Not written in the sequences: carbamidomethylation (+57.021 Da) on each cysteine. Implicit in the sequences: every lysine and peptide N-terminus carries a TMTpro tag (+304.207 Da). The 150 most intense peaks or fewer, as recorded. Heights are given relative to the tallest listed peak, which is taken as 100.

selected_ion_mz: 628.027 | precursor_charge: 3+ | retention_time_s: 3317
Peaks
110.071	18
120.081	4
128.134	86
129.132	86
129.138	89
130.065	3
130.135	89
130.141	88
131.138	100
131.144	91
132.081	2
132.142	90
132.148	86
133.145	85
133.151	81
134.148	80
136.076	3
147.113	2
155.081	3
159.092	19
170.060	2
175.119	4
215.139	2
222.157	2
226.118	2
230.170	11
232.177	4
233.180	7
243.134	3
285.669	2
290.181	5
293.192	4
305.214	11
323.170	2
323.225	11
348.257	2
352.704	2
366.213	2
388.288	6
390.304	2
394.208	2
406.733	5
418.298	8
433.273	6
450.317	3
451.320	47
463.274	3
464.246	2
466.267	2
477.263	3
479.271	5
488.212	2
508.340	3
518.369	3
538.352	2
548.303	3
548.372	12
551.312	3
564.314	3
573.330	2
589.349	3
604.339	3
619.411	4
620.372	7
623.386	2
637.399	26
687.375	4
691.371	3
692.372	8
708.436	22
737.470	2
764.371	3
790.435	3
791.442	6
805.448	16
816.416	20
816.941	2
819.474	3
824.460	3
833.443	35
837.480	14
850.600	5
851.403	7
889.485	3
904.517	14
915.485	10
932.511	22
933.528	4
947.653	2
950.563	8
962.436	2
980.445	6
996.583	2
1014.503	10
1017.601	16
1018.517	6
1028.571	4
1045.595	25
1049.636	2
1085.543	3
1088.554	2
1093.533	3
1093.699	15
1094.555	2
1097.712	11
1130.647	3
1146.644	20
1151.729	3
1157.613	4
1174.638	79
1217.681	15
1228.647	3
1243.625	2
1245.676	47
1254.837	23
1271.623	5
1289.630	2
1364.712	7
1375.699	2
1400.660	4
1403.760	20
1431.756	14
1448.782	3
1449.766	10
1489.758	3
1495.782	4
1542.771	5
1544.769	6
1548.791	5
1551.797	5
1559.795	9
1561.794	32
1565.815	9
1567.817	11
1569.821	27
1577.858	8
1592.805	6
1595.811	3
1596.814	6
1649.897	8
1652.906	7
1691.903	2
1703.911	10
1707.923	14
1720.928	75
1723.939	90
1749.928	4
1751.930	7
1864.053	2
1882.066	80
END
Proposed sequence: RENEVLEAWK - secure, 99%
PTMs: only the fixed ones
Calculated mass: 1881.0605 Da
Explained intensity: 70%
Backbone bonds with an ion: 7 of 9
Residues whose order the peaks leave open: R1-N3
Peak labels: reporter ion at 131.14; reporter ion at 131.14; reporter ion at 132.14; reporter ion at 130.14; reporter ion at 129.14; reporter ion at 130.14; reporter ion at 128.13; reporter ion at 132.15; reporter ion at 129.13; reporter ion at 133.15; reporter ion at 133.15; precursor+ at 1882.07; reporter ion at 134.15; b7+ at 1174.64; y1+ at 451.32; b8+ at 1245.68; b4+ at 833.44; y2+ at 637.40; b6+ at 1045.60; y3+ at 708.44; b5+ at 932.51; a7+ at 1146.64; y9-H2O+ at 1403.76; b4-NH3+ at 816.42; Imm-W at 159.09; a6+ at 1017.60; a4+ at 805.45; a8+ at 1217.68; b9+ at 1431.76; y4+ at 837.48; a5+ at 904.52; whole tag at 305.21; b5-NH3+ at 915.49; y5+ at 950.56; y2-NH3+ at 620.37; b7-NH3+ at 1157.61; b3-NH3+ at 687.38; y5-NH3+ at 933.53; b6-NH3+ at 1028.57; y4-H2O+ at 819.47; b8-NH3+ at 1228.65; b3++ at 352.70; y6+ at 1049.64; b2-NH3+ at 573.33

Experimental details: The origin of the sample is Rattus norvegicus. Sample conditions: material: hippocampus; time: aged (70 weeks old at start); tmt mix: ethanol gavage and water gavage rats; fraction: 23. Digestion was done with trypsin. Instrument of acquisition: Q Exactive HF.